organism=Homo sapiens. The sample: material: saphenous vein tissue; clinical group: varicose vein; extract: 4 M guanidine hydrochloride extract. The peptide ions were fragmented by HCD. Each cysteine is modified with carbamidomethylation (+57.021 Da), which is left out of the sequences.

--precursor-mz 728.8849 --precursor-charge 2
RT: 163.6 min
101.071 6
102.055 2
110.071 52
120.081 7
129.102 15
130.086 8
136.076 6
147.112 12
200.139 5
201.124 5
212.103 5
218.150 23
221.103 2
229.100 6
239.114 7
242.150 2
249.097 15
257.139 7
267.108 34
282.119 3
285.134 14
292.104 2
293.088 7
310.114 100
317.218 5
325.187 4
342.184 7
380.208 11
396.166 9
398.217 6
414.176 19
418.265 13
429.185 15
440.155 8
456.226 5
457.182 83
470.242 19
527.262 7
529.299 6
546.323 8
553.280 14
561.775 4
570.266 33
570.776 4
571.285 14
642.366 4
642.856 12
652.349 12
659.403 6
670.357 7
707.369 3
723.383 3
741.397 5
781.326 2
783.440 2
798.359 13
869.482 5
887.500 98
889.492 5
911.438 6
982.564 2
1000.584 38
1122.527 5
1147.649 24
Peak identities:
  147.112 y1+ +K
  218.150 y2+ +A
  317.218 y3+ +V
  418.265 y4+ +T
  546.323 y5+ +Q
  659.403 y6+ +L
  887.500 y8+ +PM
  1000.584 y9+ +L
  1147.649 y10+ +F
  642.856 y11++ +H
  310.114 b2+ +[+43.0058]-EH
  457.182 b3+ +F
  570.266 b4+ +L
  798.359 b6+ +PM
  911.438 b7+ +L
  456.226 b7++
  570.776 b9++ +QT
  129.102 y1-H2O+
  130.086 y1-NH3+
  200.139 y2-H2O+
  201.124 y2-NH3+
  529.299 y5-NH3+
  869.482 y8-H2O+
  982.564 y9-H2O+
  292.104 b2-H2O+
  561.775 b9-H2O++
  282.119 a2+
  429.185 a3+
  229.100 int PM
  242.150 int LQ
  257.139 int HF-CO
  285.134 int HF
  342.184 int LPM
  398.217 int HFL
  470.242 int PMLQ
  670.357 int PMLQTV
  101.071 immonium Q
  102.055 immonium E
  110.071 immonium H
  120.081 immonium F
Interpretation: [+43.0058]-EHFLPMLQTVAK (confidence 99%)
Mass error: +0.6 ppm
Taxon: Homo sapiens
Residues the ladder does not order: P5-M6